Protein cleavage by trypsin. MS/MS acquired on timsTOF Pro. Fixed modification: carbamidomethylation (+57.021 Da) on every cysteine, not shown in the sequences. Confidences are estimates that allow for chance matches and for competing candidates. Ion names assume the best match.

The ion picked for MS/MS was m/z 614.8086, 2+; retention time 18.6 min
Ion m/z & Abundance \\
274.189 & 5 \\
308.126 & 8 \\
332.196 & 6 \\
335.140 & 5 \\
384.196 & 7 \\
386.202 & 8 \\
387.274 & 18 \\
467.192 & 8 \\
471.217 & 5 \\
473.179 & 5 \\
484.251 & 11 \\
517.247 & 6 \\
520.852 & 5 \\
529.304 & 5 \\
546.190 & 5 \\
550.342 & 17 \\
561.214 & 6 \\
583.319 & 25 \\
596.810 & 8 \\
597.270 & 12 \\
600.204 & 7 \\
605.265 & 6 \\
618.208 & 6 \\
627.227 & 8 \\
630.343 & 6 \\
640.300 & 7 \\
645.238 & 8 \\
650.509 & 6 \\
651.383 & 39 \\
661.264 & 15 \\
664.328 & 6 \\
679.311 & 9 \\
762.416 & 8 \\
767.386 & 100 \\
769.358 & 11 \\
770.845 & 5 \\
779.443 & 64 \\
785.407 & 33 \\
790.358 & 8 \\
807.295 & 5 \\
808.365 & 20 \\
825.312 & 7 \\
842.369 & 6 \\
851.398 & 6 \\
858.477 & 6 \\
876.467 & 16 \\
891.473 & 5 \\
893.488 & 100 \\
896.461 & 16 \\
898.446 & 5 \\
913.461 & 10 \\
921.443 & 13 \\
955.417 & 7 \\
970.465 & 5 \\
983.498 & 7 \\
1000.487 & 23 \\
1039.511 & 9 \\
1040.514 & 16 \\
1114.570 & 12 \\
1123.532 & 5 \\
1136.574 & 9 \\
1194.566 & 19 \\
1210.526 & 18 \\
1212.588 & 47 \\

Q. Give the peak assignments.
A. 274.189 -> y2 +VR | 387.274 -> y3 +I | 550.342 -> y4 +Y | 651.383 -> y5 +T | 779.443 -> y6 +Q | 893.488 -> y7 +N | 955.417 -> b8 | 762.416 -> y6-NH3 | 876.467 -> y7-NH3 | 1039.511 -> y8-NH3 | 661.264 -> b6-H2O | 825.312 -> b7-NH3 | 308.126 -> a3

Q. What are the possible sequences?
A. DGYNQTYIVR
Estimated confidence: 99%

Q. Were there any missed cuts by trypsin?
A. Zero.

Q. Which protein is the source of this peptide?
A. Uncharacterized protein (L917_00773, W2LZL6), residues 41 to 50 (other genes whose proteins hold it: 4).

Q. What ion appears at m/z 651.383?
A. The annotation at m/z 651.383 is y5, which stands for the last 5 residues (TYIVR), charge 1+.